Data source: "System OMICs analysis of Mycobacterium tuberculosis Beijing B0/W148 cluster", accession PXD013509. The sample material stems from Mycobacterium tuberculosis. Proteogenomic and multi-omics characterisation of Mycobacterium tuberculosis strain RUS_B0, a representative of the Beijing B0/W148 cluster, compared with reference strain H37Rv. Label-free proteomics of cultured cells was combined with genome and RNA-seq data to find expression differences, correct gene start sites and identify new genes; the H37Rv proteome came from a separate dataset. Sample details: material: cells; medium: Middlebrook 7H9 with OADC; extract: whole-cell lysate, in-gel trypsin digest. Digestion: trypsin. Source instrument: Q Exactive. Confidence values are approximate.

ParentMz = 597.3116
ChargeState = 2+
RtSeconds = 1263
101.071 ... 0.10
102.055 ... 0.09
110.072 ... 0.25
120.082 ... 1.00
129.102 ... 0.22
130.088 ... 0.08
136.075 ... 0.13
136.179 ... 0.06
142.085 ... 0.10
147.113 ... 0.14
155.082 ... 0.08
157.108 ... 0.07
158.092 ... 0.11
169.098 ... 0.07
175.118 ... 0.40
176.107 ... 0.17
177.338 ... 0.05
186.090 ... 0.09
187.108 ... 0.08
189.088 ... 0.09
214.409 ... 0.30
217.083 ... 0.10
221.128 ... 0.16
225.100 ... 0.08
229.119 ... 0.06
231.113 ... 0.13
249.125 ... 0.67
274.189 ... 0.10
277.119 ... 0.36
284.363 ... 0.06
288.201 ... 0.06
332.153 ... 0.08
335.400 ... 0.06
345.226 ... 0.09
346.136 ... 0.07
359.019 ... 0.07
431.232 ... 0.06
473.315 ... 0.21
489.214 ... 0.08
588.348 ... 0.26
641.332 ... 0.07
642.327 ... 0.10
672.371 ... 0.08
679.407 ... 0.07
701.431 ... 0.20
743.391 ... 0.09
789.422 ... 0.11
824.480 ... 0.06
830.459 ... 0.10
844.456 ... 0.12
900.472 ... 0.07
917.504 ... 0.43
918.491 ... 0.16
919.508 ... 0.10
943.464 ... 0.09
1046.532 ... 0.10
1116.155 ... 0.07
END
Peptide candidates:
- FESEIDAVRK (confidence 0.99)
Mods: none
Elemental formula: C52H84N14O18
Calculated mass: 1192.6088 Da
Precursor error: -0.1 ppm
Cleavages seen: 7 of 9
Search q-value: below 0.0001
Species: Mycobacterium tuberculosis
Assignments: 102.055 (imm. E) | 120.082 (imm. F) | 129.102 (y(1)-H2O) | 130.088 (y(1)-NH3) | 147.113 (y(1)) | 189.088 (internal-ES-CO) | 217.083 (internal-ES) | 229.119 (internal-ID) | 249.125 (a(2)) | 277.119 (b(2)) | 346.136 (b(3)-H2O) | 473.315 (y(4)) | 588.348 (y(5)) | 701.431 (y(6)) | 830.459 (y(7)) | 900.472 (y(8)-NH3) | 917.504 (y(8)) | 1046.532 (y(9))